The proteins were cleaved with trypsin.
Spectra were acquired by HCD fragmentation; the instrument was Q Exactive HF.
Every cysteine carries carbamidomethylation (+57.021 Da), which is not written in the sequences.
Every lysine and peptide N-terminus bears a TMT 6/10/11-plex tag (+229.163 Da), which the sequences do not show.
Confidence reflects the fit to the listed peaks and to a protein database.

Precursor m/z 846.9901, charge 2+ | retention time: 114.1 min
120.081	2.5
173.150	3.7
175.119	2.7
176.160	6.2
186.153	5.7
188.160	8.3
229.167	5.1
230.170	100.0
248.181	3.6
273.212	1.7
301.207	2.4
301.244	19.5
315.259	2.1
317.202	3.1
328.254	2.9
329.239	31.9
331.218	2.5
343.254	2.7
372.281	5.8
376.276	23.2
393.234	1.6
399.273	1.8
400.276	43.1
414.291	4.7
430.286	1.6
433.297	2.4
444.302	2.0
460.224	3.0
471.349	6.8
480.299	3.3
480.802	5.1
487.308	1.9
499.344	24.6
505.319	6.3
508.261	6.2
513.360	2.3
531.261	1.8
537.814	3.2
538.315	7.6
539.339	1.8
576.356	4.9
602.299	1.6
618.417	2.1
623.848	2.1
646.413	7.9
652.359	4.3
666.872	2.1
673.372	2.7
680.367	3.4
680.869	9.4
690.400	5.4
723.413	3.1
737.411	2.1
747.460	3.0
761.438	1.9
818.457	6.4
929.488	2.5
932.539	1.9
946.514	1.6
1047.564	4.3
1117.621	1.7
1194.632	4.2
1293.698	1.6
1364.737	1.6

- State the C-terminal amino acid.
  Lysine (K)

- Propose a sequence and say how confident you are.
  VAVFTQGANAEK
Chance of being right: 99%

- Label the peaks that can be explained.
  120.081: Imm-F; 230.170: tag ion; 301.244: a1; 329.239: b1; 372.281: a2; 376.276: y1; 400.276: b2; 471.349: a3; 487.308: y2-H2O; 499.344: b3; 505.319: y2; 576.356: y3; 618.417: a4; 646.413: b4; 673.372: y4-NH3; 690.400: y4; 747.460: b5; 761.438: y5; 818.457: y6; 929.488: y7-NH3; 932.539: b7; 946.514: y7; 1047.564: y8; 1117.621: b9; 1194.632: y9; 1293.698: y10; 1364.737: y11

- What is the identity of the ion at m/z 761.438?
  You are looking at y5 at m/z 761.438, which corresponds to the last 5 residues (ANAEK), charge 1+.